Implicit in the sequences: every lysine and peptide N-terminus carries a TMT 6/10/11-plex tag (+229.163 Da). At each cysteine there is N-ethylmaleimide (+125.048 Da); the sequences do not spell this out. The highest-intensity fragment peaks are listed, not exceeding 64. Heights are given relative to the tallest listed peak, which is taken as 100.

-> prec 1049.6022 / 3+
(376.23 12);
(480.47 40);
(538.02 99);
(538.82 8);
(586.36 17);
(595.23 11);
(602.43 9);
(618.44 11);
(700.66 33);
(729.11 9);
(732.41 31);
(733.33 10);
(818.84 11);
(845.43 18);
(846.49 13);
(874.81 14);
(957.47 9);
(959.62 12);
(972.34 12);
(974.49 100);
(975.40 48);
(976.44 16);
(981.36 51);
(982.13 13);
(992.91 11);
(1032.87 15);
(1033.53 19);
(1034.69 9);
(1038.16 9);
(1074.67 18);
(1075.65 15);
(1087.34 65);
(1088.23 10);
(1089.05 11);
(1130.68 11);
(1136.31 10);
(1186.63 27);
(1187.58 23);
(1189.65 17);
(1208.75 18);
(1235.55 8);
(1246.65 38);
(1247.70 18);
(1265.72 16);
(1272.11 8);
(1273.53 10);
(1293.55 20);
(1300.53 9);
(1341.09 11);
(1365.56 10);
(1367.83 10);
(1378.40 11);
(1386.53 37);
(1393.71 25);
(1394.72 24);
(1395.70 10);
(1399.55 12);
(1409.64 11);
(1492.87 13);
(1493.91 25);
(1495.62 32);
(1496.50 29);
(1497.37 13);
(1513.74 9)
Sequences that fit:
- GMSLNLEPDNVGVVVFGN(+0.98)DKLIK - 0.99
Modified residues: deamidation on N18
Molecular formula: C133[13C]12H239N30[15N]3O41S
Calculated mass: 3145.7666 Da
Cleavages seen: 17 of 22
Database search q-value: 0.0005
Order taken from the database: G1-M2, S3-L4, P8-D9
Marked peaks:
(376.23 12) (y1);
(480.47 40) (y4 2+);
(538.02 99) (y5 2+);
(538.82 8) (none);
(586.36 17) (none);
(595.23 11) (none);
(602.43 9) (y3);
(618.44 11) (b4);
(700.66 33) (b11 2+);
(729.11 9) (b12 2+);
(732.41 31) (b5);
(733.33 10) (b5 M+1);
(818.84 11) (b14-H2O 2+);
(845.43 18) (b6);
(846.49 13) (none);
(874.81 14) (y12 2+);
(957.47 9) (b7-NH3);
(959.62 12) (y4);
(972.34 12) (none);
(974.49 100) (b7);
(975.40 48) (b7 M+1);
(976.44 16) (none);
(981.36 51) (y14 2+);
(982.13 13) (none);
(992.91 11) (none);
(1032.87 15) (none);
(1033.53 19) (none);
(1034.69 9) (none);
(1038.16 9) (none);
(1074.67 18) (y5);
(1075.65 15) (y5 M+1);
(1087.34 65) (y16 2+);
(1088.23 10) (none);
(1089.05 11) (none);
(1130.68 11) (none);
(1136.31 10) (none);
(1186.63 27) (b9);
(1187.58 23) (b9 M+1);
(1189.65 17) (y6);
(1208.75 18) (none);
(1235.55 8) (none);
(1246.65 38) (y7);
(1247.70 18) (y7 M+1);
(1265.72 16) (none);
(1272.11 8) (none);
(1273.53 10) (b20 2+);
(1293.55 20) (none);
(1300.53 9) (b10);
(1341.09 11) (none);
(1365.56 10) (y21 2+);
(1367.83 10) (none);
(1378.40 11) (none);
(1386.53 37) (b22 2+);
(1393.71 25) (y8);
(1394.72 24) (y8 M+1);
(1395.70 10) (none);
(1399.55 12) (b11);
(1409.64 11) (none);
(1492.87 13) (y9);
(1493.91 25) (none);
(1495.62 32) (none);
(1496.50 29) (none);
(1497.37 13) (none);
(1513.74 9) (none)

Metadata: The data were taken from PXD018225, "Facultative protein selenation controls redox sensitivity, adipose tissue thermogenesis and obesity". Sample organism: Mus musculus. The peptides result from digestion with trypsin. MS/MS on LTQ Orbitrap Velos, fragmentation by CID. The fragment scans are low resolution (about ±0.5 m/z).